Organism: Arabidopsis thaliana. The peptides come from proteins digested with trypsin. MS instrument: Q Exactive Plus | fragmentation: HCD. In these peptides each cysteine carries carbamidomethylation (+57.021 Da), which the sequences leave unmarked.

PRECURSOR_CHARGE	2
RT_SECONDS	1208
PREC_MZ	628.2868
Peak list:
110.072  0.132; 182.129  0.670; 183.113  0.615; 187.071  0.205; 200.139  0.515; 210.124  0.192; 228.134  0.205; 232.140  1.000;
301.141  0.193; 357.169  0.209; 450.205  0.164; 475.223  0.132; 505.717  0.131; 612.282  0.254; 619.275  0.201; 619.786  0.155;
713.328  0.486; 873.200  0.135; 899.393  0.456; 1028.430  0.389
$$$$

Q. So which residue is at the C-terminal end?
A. Residue: arginine (R).

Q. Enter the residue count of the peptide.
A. Length: 11 residues.

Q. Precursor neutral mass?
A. 1254.559 Da [(m/z − 1.00728) × 2].

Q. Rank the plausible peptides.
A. QVEGETHQDGR
P(correct): 99%

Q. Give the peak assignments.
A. 232.140 y2 | 200.139 a2 | 713.328 y6 | 899.393 y8 | 1028.430 y9 | 612.282 y5 | 357.169 y6++ | 228.134 b2 | 187.071 EG internal | 619.275 parent-H2O++ | 210.124 b2-H2O | 450.205 y8++ | 110.072 immonium H | 475.223 y4 | 505.717 y9-H2O++

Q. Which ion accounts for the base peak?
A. The ion observed at m/z 232.140 is y2. It represents the last 2 residues (GR), charge 1+.

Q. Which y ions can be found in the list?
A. y2, y4, y5, y6, y8 and y9.

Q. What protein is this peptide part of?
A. Beta-glucosidase 43 (BGLU43, Q9LV34), residues 49 to 59 (not unique: other genes encoding it, 8).